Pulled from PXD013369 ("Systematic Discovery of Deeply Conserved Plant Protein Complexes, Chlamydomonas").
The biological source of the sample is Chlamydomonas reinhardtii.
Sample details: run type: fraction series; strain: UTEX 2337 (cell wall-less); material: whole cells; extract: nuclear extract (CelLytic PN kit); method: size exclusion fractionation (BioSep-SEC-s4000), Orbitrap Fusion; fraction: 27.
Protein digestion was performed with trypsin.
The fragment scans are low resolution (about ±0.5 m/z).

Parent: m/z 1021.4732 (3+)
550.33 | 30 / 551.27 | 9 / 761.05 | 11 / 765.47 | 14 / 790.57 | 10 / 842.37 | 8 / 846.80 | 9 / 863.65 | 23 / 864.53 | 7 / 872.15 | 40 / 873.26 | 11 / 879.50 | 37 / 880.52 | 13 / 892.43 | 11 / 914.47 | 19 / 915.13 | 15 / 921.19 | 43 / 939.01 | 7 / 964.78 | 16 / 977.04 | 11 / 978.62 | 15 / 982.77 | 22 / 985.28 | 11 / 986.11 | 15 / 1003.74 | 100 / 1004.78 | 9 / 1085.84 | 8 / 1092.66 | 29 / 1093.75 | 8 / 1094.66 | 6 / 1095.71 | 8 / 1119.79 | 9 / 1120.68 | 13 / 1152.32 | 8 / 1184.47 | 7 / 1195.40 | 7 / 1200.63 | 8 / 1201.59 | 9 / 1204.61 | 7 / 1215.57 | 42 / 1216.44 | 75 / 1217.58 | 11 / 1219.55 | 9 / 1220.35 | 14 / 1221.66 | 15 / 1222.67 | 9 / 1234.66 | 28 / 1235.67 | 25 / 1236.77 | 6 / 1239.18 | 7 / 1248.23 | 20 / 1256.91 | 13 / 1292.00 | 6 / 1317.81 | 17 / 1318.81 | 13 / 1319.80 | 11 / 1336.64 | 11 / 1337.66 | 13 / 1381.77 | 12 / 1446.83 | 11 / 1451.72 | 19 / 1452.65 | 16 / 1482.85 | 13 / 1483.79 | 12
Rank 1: AVYEC(+57.02)LRGGLDFTKDDEN(+0.98)VNSQPFMR - 0.80 / AVYEC(+57.02)LRGGLDFTKDDENVNSQPFMR with an M+1 precursor - 0.05
Source protein: Ribulose bisphosphate carboxylase large chain (rbcL, P00877) | Residues: 188-213 | Species: Chlamydomonas reinhardtii
Peak annotations (top candidate): 550.33 -> y4, 551.27 -> y4 isotope, 765.47 -> y6, 863.65 -> b15^2, 879.50 -> y7, 880.52 -> y7 isotope, 892.43 -> b7, 915.13 -> y15^2, 921.19 -> b16^2, 978.62 -> y8, 1092.66 -> b19^2, 1204.61 -> y10-H2O, 1222.67 -> y10, 1234.66 -> b11, 1235.67 -> b11 isotope, 1248.23 -> b22-H2O^2, 1337.66 -> y11, 1381.77 -> b12, 1446.83 -> y24^2, 1452.65 -> y12, 1482.85 -> b13, 1483.79 -> b13 isotope